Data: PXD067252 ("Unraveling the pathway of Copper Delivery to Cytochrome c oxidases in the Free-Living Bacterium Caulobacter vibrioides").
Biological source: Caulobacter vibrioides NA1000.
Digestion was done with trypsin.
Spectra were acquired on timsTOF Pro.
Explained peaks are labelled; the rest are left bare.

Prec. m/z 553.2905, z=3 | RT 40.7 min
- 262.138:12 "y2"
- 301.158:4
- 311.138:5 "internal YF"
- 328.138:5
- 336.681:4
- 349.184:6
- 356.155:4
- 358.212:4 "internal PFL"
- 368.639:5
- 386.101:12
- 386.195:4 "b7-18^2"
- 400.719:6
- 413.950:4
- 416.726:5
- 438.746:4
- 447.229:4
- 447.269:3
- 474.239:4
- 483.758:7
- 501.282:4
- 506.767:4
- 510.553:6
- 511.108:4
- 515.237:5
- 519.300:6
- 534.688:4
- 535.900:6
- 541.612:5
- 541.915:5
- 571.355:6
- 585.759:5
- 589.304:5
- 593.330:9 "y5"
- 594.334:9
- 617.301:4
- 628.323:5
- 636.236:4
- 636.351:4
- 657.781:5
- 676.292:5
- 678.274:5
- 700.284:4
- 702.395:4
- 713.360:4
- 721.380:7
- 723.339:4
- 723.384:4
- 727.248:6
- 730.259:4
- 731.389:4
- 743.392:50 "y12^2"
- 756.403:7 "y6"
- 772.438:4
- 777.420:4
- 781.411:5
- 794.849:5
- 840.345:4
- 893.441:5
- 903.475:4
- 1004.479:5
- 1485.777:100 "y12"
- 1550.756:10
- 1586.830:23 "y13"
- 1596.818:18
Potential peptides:
1. ATSERPFLYFLADK (90%)
Molecular formula: C78H116N18O22 | Precursor mass error: -0.9 ppm | Share of listed intensity explained: 43% | Protein match: histidine kinase (CCNA_02842, A0A0H3CAU7) | Protein positions: 76-89 | Neutral mass: 1656.850 Da | Order taken from the database: S3-L8, F10-A12, D13-K14